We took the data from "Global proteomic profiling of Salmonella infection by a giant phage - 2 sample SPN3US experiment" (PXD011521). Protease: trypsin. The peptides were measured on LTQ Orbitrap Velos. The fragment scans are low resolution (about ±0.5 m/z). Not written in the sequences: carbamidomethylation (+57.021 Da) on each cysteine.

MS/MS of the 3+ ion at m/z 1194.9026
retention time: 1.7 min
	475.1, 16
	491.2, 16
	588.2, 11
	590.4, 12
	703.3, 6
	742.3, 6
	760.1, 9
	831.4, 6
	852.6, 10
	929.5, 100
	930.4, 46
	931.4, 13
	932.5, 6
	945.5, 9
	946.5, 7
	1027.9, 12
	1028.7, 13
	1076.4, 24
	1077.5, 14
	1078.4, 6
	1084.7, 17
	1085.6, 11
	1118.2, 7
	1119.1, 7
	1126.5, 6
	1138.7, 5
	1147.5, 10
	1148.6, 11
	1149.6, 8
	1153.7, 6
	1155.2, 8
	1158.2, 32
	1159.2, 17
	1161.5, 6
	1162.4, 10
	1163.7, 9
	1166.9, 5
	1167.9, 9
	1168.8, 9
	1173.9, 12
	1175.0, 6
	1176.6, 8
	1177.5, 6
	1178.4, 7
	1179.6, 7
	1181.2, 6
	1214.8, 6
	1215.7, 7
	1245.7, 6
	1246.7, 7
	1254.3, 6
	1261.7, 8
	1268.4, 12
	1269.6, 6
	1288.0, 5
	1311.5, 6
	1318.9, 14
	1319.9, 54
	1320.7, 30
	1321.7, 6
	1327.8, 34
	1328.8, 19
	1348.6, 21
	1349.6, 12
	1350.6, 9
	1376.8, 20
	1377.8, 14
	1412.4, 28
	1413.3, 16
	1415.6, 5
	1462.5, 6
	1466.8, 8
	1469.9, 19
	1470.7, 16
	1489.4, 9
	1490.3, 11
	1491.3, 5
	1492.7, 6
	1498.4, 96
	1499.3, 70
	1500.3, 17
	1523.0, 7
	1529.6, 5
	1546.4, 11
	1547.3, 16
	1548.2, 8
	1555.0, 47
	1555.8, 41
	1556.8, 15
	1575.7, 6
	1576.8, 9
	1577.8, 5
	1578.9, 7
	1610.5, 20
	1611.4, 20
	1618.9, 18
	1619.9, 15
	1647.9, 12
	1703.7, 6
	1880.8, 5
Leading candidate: CWQLGDANPILFIHDVGAGGLSNAM[Oxidation]PELVSDGGR
Certainty: 0.99
Modified residues: oxidation on M25 | Elemental formula: C155H240N44O50S2 | Monoisotopic mass: 3581.7031 Da | Matched intensity: 53% | Neutral mass: 3581.686 Da
Fragment matches:
929.5,y9+
1498.4,y30++
1319.9,y26++
1555.0,y31++
930.4,y9+ M+1
1327.8,b25++
1158.2,y23++
1412.4,y28++
1076.4,y10+
1348.6,y13+
1376.8,y27++
1469.9,y29++
1618.9,y32++
1084.7,y22++
475.1,b3+
491.2,y5+
1077.5,y10+ M+1
1647.9,b31++ or b14-H2O+
1268.4,b11+
1349.6,y13+ M+1
590.4,y6+
1027.9,y21++
588.2,b4+
852.6,y18++
1147.5,y11+
760.1,b6+ or y15++
945.5,b8+
1261.7,y12+
1118.2,b21++
946.5,b8+ M+1
1703.7,y18+
1575.7,y16+
1214.8,y24++
1254.3,b24++
1161.5,b22++
703.3,y7+
831.4,b7+
742.3,b6-H2O+
1415.6,b12+